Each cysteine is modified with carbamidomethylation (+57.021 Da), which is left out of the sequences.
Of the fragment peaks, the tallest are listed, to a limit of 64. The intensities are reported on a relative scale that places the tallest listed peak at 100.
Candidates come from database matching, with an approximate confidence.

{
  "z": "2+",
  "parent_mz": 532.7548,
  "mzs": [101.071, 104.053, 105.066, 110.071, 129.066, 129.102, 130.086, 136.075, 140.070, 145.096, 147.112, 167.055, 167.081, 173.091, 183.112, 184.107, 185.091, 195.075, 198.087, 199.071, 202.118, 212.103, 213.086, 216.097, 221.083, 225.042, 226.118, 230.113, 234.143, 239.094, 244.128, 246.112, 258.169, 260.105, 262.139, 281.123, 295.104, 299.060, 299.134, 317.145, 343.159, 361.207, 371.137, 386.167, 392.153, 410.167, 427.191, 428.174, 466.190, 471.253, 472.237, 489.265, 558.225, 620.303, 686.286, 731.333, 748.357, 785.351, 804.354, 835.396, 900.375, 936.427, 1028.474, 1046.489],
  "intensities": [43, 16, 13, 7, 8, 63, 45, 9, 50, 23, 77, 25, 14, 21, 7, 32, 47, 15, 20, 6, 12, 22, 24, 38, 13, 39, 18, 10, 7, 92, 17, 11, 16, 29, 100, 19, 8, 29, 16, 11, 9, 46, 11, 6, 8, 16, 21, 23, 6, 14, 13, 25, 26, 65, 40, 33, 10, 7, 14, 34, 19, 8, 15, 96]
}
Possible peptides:
* QTSQMQVDK: secure, 99%
Modifications: none | Elemental formula: C42H73N13O17S | Calculated monoisotopic mass: 1063.4968 Da | Share of listed intensity explained: 54% | Cleavages seen: 7 of 8 | Protein: Aldehyde dehydrogenase 5, mitochondrial (DASC09_041190, A0AAV5QQU9) | Measured neutral mass: 1063.495 Da | Stretches of unproven order: Q1-T2
Assignments: 147.112 y1 +K; 262.139 y2 +D; 361.207 y3 +V; 489.265 y4 +Q; 620.303 y5 +M; 748.357 y6 +Q; 835.396 y7 +S; 230.113 b2 +QT; 317.145 b3 +S; 129.102 y1-H2O; 130.086 y1-NH3; 244.128 y2-H2O; 471.253 y4-H2O; 472.237 y4-NH3; 731.333 y6-NH3; 212.103 b2-H2O; 213.086 b2-NH3; 299.134 b3-H2O; 427.191 b4-H2O; 428.174 b4-NH3; 686.286 b6-H2O; 785.351 b7-H2O; 101.071 a1; 202.118 a2; 198.087 int. SQ-H2O; 216.097 int. SQ; 260.105 int. QM; 343.159 int. QVD; 104.053 Imm-M

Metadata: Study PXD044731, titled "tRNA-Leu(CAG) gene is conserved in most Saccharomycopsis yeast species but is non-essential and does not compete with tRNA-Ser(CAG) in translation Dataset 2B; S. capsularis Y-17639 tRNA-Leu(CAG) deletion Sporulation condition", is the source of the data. Derived from Saccharomycopsis capsularis. Recorded for this sample: strain: NRRL Y-17639; genotype: tRNA-Leu(CAG) deletion; material: cells; treatment: sporulation condition; medium: YM agar; time: 24 days at 25 °C. The proteins were cleaved with trypsin. Acquired on Q Exactive. Peaks come from MaxQuant's processed lists, in which most multiply charged fragments are given as 1+.